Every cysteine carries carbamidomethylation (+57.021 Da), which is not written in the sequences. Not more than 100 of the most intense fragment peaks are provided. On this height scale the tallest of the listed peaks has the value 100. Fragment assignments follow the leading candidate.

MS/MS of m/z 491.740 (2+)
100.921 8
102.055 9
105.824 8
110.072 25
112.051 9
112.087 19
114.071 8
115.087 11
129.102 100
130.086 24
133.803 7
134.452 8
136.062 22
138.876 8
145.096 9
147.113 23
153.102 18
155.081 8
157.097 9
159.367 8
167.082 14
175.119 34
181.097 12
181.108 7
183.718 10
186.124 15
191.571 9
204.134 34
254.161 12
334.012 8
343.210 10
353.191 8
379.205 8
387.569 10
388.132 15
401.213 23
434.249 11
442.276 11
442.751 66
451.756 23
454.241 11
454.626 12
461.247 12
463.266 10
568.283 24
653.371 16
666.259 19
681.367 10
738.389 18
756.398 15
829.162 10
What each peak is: 129.102 is y1-H2O | 442.751 is precursor-H3PO4++ | 204.134 is y2 | 568.283 is b5-H3PO4 | 130.086 is y1-NH3 | 147.113 is y1 | 112.087 is immonium R-NH3 | 666.259 is b5 | 738.389 is b7-H3PO4 | 186.124 is y2-H2O | 454.241 is b4-H3PO4 | 681.367 is b6-H3PO4 | 102.055 is immonium E
Potential peptides: {"RES[Phospho]VNLGK": "95%"}
Modified residues: phosphorylation on S3 | Elemental formula: C37H68N13O16P | Calculated monoisotopic mass: 981.4645 Da | Intensity explained: 44% | Source protein: Proliferation marker protein Ki-67 (MKI67, P46013) | Protein positions: 372-379 | Taxon: Homo sapiens | Precursor neutral mass: 981.465 Da | Order not fixed by the main ion series: R1-N5

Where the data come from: The sample derives from Homo sapiens. The sample: material: cultured cells (cell line). Instrument used: Q Exactive HF.